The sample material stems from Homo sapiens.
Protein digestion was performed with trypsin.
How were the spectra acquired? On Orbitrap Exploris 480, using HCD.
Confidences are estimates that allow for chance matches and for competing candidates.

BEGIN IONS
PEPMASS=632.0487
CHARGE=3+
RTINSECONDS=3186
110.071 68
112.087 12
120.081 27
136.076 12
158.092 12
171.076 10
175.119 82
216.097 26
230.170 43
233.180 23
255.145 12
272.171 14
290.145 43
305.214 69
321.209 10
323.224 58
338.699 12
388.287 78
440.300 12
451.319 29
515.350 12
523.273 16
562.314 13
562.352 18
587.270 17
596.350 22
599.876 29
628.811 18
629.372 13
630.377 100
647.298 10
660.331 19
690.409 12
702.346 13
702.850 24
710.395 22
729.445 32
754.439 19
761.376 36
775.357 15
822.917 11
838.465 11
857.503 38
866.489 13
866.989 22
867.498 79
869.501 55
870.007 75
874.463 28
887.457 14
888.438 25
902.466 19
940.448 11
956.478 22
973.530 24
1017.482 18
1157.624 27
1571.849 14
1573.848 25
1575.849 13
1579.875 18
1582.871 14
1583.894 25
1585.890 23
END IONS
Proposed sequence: (+304.21)-K(+304.21)AAISGENAGLVR, probability 0.90
Mods: a TMTpro tag on the N-terminus and a TMTpro tag on K1
Elemental formula: C70[13C]14H146N20[15N]4O24
Error: -2.6 ppm
Bond coverage: 7 of 12
Source protein: Inter-alpha-trypsin inhibitor heavy chain H1 (ITIH1, P19827)
Protein positions: 125-137
Labelled peaks:
immonium R-NH3	112.087
y(1)-NH3	158.092
y(1)	175.119
whole tag	305.214
b(3)++	440.300
y(6)	629.372
b(8)++	690.409
b(10)++	754.439
y(9)	902.466
y(12)	1157.624